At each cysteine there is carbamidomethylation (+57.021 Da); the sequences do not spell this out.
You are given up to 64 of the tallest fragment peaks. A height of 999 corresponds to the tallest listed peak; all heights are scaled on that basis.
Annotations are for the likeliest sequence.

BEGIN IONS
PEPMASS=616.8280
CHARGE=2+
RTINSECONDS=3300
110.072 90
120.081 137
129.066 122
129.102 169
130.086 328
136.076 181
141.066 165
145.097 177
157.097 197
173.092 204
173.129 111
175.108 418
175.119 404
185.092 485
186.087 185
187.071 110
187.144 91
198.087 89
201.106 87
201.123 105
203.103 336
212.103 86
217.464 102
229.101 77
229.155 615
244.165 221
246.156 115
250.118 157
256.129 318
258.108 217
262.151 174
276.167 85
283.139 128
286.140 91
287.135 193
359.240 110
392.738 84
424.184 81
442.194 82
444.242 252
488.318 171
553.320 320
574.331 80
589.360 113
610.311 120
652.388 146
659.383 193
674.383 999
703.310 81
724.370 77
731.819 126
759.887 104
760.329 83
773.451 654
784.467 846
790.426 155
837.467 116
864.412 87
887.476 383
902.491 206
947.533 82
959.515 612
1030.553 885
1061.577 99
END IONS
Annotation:
129.066 internal AG
129.102 internal VG-CO
145.097 internal TA-CO
157.097 internal VG
173.092 internal TA
175.108 a2
175.119 y1
185.092 b2-H2O
187.071 internal GE
203.103 b2
256.129 b3-H2O
258.108 internal AGE
276.167 y2
286.140 internal GEV
442.194 b5-H2O
488.318 y4
674.383 y6
773.451 y7
902.491 y8
959.515 y9
1030.553 y10
First choice: TTAGEVGEVLTR - confident, 99%
Cleavages seen: 8 of 11
Source protein: Zinc finger, C2HC5-type (A0A0F7SH69)
Species: Phaffia rhodozyma
Measured neutral mass: 1231.641 Da

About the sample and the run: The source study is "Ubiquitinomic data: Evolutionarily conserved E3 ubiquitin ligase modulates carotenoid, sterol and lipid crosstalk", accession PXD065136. Sample species: Phaffia rhodozyma. Sample conditions: strain: CBS 6938; material: cells; time: 12 h culture; extract: K-ε-GG ubiquitin remnant peptide enrichment. Cleaved with trypsin. Instrument: Q Exactive HF-X; fragmentation: HCD.